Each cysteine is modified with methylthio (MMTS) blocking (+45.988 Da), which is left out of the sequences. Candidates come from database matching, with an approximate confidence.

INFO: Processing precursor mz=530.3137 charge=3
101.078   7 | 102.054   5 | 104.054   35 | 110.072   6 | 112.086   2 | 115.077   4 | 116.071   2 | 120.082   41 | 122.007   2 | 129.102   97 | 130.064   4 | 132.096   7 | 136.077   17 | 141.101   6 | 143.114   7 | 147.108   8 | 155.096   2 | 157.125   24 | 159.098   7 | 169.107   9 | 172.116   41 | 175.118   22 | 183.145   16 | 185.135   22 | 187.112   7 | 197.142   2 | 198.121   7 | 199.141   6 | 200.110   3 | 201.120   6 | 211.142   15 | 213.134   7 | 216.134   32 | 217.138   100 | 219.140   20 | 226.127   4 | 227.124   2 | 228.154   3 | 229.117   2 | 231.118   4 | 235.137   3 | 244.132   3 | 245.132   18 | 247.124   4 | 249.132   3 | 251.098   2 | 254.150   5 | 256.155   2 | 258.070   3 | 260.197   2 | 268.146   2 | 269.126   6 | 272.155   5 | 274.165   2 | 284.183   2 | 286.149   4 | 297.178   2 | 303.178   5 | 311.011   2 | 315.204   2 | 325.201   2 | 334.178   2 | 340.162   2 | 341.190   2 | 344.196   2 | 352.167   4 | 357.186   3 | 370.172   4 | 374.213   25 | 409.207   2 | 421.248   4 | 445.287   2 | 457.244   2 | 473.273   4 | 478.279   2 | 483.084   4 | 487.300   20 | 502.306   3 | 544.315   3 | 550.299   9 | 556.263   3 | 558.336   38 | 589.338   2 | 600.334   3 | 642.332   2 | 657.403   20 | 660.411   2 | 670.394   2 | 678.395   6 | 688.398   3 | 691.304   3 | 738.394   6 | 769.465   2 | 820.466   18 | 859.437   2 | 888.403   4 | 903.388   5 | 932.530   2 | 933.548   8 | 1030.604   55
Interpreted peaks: 175.118: y1 +R, 303.178: y2 +Q, 374.213: y3 +A, 487.300: y4 +L, 558.336: y5 +A, 657.403: y6 +V, 820.466: y7 +Y, 933.548: y8 +L, 1030.604: y9 +P, 245.132: b2 +MI, 344.196: b3 +V, 769.465: b7, 932.530: b8 +Y, 286.149: y2-NH3, 357.186: y3-NH3, 227.124: b2-H2O, 217.138: a2, 211.142: internal PL, 216.134: internal SK, 315.204: internal VSK, 334.178: internal YVA, 473.273: internal PLYV, 502.306: internal KPLY, 544.315: internal PLYVA, 104.054: Imm-M, 112.086: Imm-R-NH3, 136.077: Imm-Y
Possible sequences:
- MIVSKPLYVALAQR (99%)
Chemical formula: C73H125N19O18S
Error: +1.4 ppm
Share of listed intensity explained: 47%
Observed mass: 1587.919 Da

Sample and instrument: Species: Solanum tuberosum. The enzyme used for digestion was trypsin. Note that the instrument was Q Exactive.